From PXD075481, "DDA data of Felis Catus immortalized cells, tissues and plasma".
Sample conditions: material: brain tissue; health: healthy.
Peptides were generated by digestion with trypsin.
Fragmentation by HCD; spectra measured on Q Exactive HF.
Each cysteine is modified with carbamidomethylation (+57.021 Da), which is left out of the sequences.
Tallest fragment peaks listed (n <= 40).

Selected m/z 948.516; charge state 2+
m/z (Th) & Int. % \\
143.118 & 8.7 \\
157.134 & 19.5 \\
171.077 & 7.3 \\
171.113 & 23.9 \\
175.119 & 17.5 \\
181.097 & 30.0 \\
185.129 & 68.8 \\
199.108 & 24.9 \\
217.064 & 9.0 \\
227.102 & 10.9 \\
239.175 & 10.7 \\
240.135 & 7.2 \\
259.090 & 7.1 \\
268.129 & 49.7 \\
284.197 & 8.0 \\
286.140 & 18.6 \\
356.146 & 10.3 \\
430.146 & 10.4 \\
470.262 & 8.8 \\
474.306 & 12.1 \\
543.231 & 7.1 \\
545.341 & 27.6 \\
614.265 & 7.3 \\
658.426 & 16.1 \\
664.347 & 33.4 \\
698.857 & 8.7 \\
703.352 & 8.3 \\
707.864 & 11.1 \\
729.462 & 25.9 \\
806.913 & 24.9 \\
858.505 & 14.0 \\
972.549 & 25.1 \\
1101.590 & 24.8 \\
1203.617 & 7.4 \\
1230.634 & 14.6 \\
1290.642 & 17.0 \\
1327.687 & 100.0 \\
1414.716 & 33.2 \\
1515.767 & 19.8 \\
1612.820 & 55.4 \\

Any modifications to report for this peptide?
Negative.

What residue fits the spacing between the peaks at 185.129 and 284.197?
The observed gap, 99.068, agrees with the residue mass of valine (V), 99.068.

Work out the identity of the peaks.
143.118: internal AV-CO | 157.134: a2 | 171.113: internal AV | 175.119: y1 | 181.097: internal PT-H2O | 185.129: b2 | 199.108: internal PT | 227.102: internal PE | 268.129: internal PTS-H2O | 284.197: b3 | 286.140: internal PTS | 356.146: internal PEE | 474.306: y4 | 545.341: y5 | 658.426: y6 | 664.347: y12++ | 698.857: y13-H2O++ | 707.864: y13++ | 729.462: y7 | 806.913: y15++ | 858.505: y8 | 972.549: y9 | 1101.590: y10 | 1230.634: y11 | 1327.687: y12 | 1414.716: y13 | 1515.767: y14 | 1612.820: y15

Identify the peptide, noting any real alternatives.
IAVPTSPEENEAIASIVR (99%)

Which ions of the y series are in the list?
y1, y4, y5, y6, y7, y8, y9, y10, y11, y12, y13, y14 and y15.

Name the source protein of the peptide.
Pulmonary surfactant-associated protein A (LOC101101085, A0ABI7Z6Y7), residues 182 to 199.